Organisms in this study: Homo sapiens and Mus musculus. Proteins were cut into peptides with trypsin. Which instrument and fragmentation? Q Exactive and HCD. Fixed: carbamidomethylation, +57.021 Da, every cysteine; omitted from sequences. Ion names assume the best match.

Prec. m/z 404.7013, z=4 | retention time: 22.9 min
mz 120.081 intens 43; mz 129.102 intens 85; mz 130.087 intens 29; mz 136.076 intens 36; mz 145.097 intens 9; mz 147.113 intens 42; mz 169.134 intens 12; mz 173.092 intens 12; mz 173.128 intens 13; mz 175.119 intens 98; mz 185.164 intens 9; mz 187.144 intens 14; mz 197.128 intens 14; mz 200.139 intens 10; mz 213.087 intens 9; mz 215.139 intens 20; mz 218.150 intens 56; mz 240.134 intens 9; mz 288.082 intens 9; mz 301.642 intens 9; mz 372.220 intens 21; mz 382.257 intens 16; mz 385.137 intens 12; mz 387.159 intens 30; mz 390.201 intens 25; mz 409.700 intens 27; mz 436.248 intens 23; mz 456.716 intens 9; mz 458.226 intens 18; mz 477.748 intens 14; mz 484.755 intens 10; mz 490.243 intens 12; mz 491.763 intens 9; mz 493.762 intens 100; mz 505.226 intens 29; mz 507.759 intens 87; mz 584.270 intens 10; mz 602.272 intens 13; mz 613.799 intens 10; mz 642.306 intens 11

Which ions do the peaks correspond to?
147.113 y1 +K | 218.150 y2 +A | 390.201 y4 +GD | 505.226 y5 +D | 602.272 y6 +P | 301.642 y6²⁺ | 477.748 y9²⁺ +RPV | 409.700 b7²⁺ | 458.226 b8²⁺ +P | 507.759 b9²⁺ +V | 613.799 b11²⁺ +PD | 642.306 b12²⁺ +G | 129.102 y1-H2O | 130.087 y1-NH3 | 200.139 y2-H2O | 584.270 y6-H2O | 169.134 internal-PV-CO | 197.128 internal-PV | 213.087 internal-PD | 288.082 internal-DGD | 385.137 internal-PDGD | 490.243 internal-GRFE | 120.081 immonium F

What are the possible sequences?
DGRFEGRPVPDGDAK, probability 99%

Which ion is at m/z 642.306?
m/z 642.306 corresponds to b12²⁺, i.e. the first 12 residues (DGRFEGRPVPDG), charge 2+.

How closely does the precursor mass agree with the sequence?
Calc. m/z 404.7010, error +0.7 ppm.

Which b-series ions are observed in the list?
b7, b8, b9, b11 and b12.

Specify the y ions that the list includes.
y1, y2, y4, y5, y6 and y9.